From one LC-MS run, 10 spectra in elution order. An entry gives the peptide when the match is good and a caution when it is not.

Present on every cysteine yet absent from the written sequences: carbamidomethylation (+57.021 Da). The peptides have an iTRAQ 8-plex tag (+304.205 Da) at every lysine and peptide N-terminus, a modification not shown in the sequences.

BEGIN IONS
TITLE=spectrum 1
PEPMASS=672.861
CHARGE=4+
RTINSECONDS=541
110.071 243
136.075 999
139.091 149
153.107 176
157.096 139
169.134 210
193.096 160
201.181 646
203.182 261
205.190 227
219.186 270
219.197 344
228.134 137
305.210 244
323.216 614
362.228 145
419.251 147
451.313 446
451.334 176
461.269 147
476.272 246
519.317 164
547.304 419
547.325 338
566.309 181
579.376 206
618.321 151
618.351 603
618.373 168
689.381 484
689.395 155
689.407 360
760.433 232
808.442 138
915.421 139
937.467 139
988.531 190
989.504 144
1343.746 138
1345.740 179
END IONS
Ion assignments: 451.313 (y1 +K), 579.376 (y3 +GA), 808.442 (y5 +NN[+0.9840]), 362.228 (b1 +G), 419.251 (b2 +G), 476.272 (b3 +G), 547.304 (b4 +A), 618.351 (b5 +A), 689.395 (b6 +A), 760.433 (b7 +A), 519.317 (a4), 305.210 (intact tag)
Interpretation: GGGAAAAGGGGPVAVQVQGNNN[+0.9840]GAK, 0.70; GGGAAAAGGGGPVAVQVQGNN[+0.9840]NGAK, 0.10

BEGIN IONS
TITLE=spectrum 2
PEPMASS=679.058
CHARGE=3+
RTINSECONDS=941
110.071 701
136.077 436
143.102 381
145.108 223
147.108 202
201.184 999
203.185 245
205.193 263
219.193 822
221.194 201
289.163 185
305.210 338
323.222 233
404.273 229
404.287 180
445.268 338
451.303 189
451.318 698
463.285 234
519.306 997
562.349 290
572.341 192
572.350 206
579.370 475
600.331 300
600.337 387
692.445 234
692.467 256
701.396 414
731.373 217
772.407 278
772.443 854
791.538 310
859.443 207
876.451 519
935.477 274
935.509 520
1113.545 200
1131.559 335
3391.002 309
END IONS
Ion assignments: 451.318 (y1 +K), 579.370 (y2 +Q), 692.467 (y3 +I), 791.538 (y4 +V), 404.287 (b1 +V), 519.306 (b2 +D), 859.443 (b5 +PN[+0.9840]Q), 1131.559 (b8 +NTG), 562.349 (y2-NH3), 701.396 (y10-H2O++), 1113.545 (b8-H2O)
Interpretation: VDPN[+0.9840]QNTGIVIQK, 0.65; VDPNQ[+0.9840]NTGIVIQK, 0.30

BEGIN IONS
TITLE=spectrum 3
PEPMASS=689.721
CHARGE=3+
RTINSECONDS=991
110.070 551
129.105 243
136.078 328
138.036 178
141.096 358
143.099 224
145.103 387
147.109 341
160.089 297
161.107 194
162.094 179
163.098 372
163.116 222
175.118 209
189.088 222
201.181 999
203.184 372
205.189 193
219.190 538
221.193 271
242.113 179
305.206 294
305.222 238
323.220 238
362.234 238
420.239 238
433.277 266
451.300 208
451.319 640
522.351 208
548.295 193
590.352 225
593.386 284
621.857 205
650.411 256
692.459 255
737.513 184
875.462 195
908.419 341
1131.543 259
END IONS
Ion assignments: 451.319 (y1 +K), 522.351 (y2 +A), 593.386 (y3 +A), 692.459 (y4 +V), 362.234 (b1 +G), 433.277 (b2 +A), 548.295 (b3 +N[+0.9840]), 908.419 (b7), 451.300 (y6-NH3++), 1131.543 (b10-H2O), 242.113 (int SPG)
Interpretation: GAN[+0.9840]GTN[+0.9840]SPGSIIVAAK, 0.98
PTMs: deamidation on N3 and deamidation on N6
Chemical formula: C75[13C]14H151N23[15N]2O30
Matched intensity: 26%
Cleavages seen: 8 of 15

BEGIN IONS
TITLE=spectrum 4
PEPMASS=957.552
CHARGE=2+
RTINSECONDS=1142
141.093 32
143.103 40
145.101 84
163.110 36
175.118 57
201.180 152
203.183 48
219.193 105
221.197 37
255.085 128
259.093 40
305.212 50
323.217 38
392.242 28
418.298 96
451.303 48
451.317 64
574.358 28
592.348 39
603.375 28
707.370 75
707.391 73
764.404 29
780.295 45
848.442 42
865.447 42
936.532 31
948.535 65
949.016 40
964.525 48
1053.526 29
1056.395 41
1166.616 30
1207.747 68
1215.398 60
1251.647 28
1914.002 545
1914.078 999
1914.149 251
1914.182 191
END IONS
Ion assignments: 451.317 (y1 +K), 418.298 (b1 +L), 707.391 (b4 +SSN[+0.9840]), 764.404 (b5 +G), 865.447 (b6 +T), 964.525 (b7 +V), 1251.647 (b10 +SAE), 574.358 (b3-H2O), 848.442 (b6-NH3), 936.532 (a7), 948.535 (precursor-H2O++), 305.212 (intact tag)
Interpretation: LSSN[+0.9840]GTVSAEVLK, 0.90
PTMs: deamidation on N4
Chemical formula: C69[13C]14H144N20[15N]2O28
Matched intensity: 15%
Cleavages seen: 7 of 12

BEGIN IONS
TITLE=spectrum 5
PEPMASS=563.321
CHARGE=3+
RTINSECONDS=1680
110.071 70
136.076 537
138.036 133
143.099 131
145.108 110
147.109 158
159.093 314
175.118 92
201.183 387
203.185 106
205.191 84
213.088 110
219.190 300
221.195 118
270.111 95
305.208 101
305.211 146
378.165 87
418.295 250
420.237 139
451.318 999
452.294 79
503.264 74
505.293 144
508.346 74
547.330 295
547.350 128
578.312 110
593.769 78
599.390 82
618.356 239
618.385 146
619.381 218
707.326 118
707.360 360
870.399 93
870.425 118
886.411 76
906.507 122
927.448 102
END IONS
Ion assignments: 451.318 (y1 +K), 418.295 (b1 +L), 547.330 (b2 +E), 618.385 (b3 +A), 305.211 (intact tag)
Interpretation: LEAINDEFK at M+1, 0.85; LEAIN[+0.9840]DEFK, 0.10
PTMs: only the fixed ones
Chemical formula: C62[13C]14H123N17[15N]2O23
Matched intensity: 26%
Cleavages seen: 4 of 8

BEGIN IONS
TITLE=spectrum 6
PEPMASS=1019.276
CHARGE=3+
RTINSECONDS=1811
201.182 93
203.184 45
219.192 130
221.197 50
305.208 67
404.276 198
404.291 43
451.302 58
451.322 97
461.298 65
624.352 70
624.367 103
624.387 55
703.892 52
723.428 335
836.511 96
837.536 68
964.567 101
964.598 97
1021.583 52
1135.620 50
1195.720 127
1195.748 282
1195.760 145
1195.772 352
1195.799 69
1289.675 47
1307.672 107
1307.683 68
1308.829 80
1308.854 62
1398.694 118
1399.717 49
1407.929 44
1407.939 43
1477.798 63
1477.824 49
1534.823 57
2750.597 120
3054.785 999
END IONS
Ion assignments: 451.322 (y1 +K), 1195.760 (y5), 1308.854 (y6 +L), 1407.929 (y7 +V), 404.276 (b1 +V), 461.298 (b2 +G), 624.367 (b3 +Y), 723.428 (b4 +V), 836.511 (b5 +I), 964.567 (b6 +Q), 1021.583 (b7 +G), 1135.620 (b8 +N), 1307.683 (b10 +N[+0.9840]G), 1477.798 (b12 +VA), 1534.823 (b13 +G), 1289.675 (b10-H2O), 3054.785 (precursor)
Interpretation: VGYVIQGNN[+0.9840]GVAGIVLPNTKK at M+1, 0.85
PTMs: deamidation on N9
Chemical formula: C117[13C]21H232N35[15N]3O38
Matched intensity: 54%
Cleavages seen: 15 of 20

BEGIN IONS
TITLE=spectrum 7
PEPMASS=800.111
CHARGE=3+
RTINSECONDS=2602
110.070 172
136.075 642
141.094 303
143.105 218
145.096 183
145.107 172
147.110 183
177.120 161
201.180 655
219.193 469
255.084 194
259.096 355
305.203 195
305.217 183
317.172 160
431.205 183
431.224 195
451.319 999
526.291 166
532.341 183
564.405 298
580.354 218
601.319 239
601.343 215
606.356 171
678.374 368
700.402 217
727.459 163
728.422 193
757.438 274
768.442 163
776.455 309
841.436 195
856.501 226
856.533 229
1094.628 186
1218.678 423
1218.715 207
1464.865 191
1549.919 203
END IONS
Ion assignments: 451.319 (y1 +K), 564.405 (y2 +L), 727.459 (y3 +Y), 856.501 (y4 +E), 532.341 (b2 +NL), 757.438 (b5 +PAG), 856.533 (b6 +V), 136.075 (imm Y)
Interpretation: NLPAGVLSYSSFEYLK at M+2, 0.85
PTMs: only the fixed ones
Chemical formula: C98[13C]14H174N24[15N]2O31
Matched intensity: 28%
Cleavages seen: 7 of 15

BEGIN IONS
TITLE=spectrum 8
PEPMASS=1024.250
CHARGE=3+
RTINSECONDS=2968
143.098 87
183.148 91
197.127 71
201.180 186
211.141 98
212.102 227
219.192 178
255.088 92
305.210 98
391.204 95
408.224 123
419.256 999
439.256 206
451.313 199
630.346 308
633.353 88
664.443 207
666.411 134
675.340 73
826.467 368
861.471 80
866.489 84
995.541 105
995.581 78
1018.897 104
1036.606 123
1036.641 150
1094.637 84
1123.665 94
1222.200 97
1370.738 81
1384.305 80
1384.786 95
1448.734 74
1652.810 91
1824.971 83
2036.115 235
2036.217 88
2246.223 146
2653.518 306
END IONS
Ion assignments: 451.313 (y1 +K), 666.411 (y4 +SGA), 633.353 (b3 +EAQ), 861.471 (b5 +VE), 1448.734 (b12)
Interpretation: EAQVESGSSVAVFGLGAVGLGAISGAK at M+1, 0.60

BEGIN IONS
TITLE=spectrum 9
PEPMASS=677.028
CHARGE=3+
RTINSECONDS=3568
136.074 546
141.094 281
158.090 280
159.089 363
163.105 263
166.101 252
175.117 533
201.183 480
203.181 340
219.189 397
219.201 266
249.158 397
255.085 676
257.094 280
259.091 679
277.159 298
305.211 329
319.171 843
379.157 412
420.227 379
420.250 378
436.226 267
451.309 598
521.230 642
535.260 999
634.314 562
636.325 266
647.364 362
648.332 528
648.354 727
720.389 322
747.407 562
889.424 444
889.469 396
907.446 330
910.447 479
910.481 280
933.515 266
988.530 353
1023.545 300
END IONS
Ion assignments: 175.117 (y1 +R), 319.171 (y3 +GS), 521.230 (y5 +SD), 634.314 (y6 +I), 747.407 (y7 +L), 910.447 (y8 +Y), 1023.545 (y9 +I), 535.260 (b2 +N[+0.9840]D), 648.354 (b3 +L), 158.090 (y1-NH3), 889.469 (b6-H2O), 988.530 (b7-H2O), 136.074 (imm Y), 305.211 (intact tag)
Interpretation: N[+0.9840]DLASTVIYLISDGSR, 0.98
PTMs: deamidation on N1
Chemical formula: C81[13C]7H145N22[15N]O31
Matched intensity: 44%
Cleavages seen: 9 of 15

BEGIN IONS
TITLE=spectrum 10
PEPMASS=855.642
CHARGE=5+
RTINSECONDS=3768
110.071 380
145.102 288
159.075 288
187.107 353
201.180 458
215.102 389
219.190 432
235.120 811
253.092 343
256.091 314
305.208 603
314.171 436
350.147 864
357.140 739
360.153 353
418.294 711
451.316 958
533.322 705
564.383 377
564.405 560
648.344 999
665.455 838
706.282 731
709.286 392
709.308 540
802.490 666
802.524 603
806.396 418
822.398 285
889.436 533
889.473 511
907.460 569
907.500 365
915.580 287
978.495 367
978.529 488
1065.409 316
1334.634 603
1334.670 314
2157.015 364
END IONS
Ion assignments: 451.316 (y1 +K), 564.405 (y2 +L), 665.455 (y3 +T), 802.524 (y4 +H), 915.580 (y5 +L), 418.294 (b1 +L), 533.322 (b2 +D), 648.344 (b3 +D), 907.460 (b6 +TGT), 978.495 (b7 +A), 1334.634 (b11), 889.473 (b6-H2O), 314.171 (int LAE), 350.147 (int DPH), 357.140 (int PGSD), 360.153 (int DPF), 110.071 (imm H)
Interpretation: LDDTGTAPGSDPHDPFDLFADVDASALAELLHTLK at M+1, 0.90
PTMs: only the fixed ones
Chemical formula: C176[13C]14H294N46[15N]2O63
Matched intensity: 51%
Cleavages seen: 11 of 34

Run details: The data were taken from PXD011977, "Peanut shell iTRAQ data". The sample under study is from Arachis hypogaea. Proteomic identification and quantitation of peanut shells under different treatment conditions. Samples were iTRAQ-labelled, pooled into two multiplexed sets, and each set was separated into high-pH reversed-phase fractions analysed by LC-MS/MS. Sample details: run type: fraction series; material: shell; extract: high-pH reversed-phase peptide fraction; itraq channels: mixed treatment conditions. Proteolysis was carried out with trypsin. Spectra from TripleTOF 5600.